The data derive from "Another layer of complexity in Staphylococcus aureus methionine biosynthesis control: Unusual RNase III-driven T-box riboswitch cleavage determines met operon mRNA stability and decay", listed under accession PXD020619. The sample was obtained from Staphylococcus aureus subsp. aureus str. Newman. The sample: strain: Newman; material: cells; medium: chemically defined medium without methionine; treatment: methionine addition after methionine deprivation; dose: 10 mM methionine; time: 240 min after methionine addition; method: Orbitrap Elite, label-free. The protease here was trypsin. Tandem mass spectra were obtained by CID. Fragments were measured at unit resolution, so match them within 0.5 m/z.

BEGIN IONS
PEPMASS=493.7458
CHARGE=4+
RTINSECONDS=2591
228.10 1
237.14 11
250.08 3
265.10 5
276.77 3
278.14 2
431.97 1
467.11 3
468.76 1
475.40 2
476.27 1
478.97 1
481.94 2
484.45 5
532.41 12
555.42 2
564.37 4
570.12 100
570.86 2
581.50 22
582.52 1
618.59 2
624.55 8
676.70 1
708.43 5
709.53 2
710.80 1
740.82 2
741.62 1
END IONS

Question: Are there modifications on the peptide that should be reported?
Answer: The answer is no.

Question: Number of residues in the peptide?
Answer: Residues: 16.

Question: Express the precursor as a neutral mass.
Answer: (m/z − 1.00728) × 4 = 1970.954 Da.

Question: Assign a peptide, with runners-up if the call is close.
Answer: TYINKDQDIVDDYKNK
Match confidence: firm

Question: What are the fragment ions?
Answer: a_2 = 237.14 | b_2 = 265.10 | y_4^2 = 276.77 | y_13^3 = 532.41 | y_14^3 = 570.12 | y_15^3 = 624.55 | y_12^2 = 740.82

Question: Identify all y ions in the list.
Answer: y4, y12, y13, y14 and y15.

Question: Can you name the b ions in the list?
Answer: b2.

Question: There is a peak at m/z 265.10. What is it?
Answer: m/z 265.10 represents b_2, namely the first 2 residues (TY), charge 1+.

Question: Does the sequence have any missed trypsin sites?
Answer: It contains 2, located after K5 and K14.